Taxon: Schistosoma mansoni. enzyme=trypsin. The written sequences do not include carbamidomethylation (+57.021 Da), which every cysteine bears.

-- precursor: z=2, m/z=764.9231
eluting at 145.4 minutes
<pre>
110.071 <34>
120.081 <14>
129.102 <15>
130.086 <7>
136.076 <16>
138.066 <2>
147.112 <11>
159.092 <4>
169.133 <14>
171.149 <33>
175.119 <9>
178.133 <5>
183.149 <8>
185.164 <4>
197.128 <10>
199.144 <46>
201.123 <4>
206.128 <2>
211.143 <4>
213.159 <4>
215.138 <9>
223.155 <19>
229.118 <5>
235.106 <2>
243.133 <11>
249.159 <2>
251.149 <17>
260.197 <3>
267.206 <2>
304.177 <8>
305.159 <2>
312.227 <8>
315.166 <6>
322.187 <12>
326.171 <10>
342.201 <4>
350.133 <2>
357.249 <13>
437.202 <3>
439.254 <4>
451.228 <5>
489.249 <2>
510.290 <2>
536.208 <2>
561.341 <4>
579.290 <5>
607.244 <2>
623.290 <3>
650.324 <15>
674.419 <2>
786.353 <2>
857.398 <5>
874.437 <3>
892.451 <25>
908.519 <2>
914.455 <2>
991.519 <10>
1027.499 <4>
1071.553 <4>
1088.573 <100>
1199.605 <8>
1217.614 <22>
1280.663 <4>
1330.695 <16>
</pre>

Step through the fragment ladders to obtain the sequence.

Precursor at m/z 764.9231 and 2+, hence neutral mass 1527.832 Da.

For the y series, read from the C-terminus and start from water plus a proton (19.018):
y1 175.119: +156.101 = R
y2 322.187: +147.068 = F
y3 451.228: +129.041 = E
y4 579.290: +128.062 = Q
y5 650.324: +71.034 = A
y7 892.451: +242.127 = a gap that may be E + L/I, or K + N (this step gives no order)
y8 991.519: +99.068 = V
y9 1088.573: +97.054 = P
y10 1217.614: +129.041 = E
y11 1330.695: +113.081 = L/I
Intact peptide (MH+) less the final y ion: 198.14 = tentatively V + V

b series, reading in from the N-terminus, initial value a proton (1.007):
b2 199.144: +198.137 = tentatively V + V
b3 312.227: +113.083 = L/I

Sequence with mass gaps: [198.137]LEPV[242.127]AQEFR. L is written for L/I.

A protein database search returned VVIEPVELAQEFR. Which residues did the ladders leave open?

VV accounts for the 198.137 gap (calc. 198.137).
EL accounts for the 242.127 gap (calc. 242.127).
Calculated mass 1527.830 Da; observed 1527.832 Da.

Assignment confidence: 99%
Fragment assignments: 1088.573 y9 | 199.144 b2 | 171.149 a2 | 892.451 y7 | 1217.614 y10 | 1330.695 y11 | 650.324 y5 | 120.081 imm(F) | 169.133 int. PV-CO | 322.187 y2 | 243.133 int. IE | 197.128 int. PV | 326.171 int. EPV | 991.519 y8 | 175.119 y1 | 215.138 int. IE-CO | 312.227 b3 | 304.177 y2-H2O | 1199.605 y10-H2O | 579.290 y4 | 229.118 int. VE | 451.228 y3 | 439.254 int. VIEP | 185.164 int. VI-CO | 1071.553 y9-NH3 | 213.159 int. VI | 201.123 int. VE-CO | 342.201 int. VIE | 874.437 y7-H2O | 510.290 int. PVELA | 305.159 y2-NH3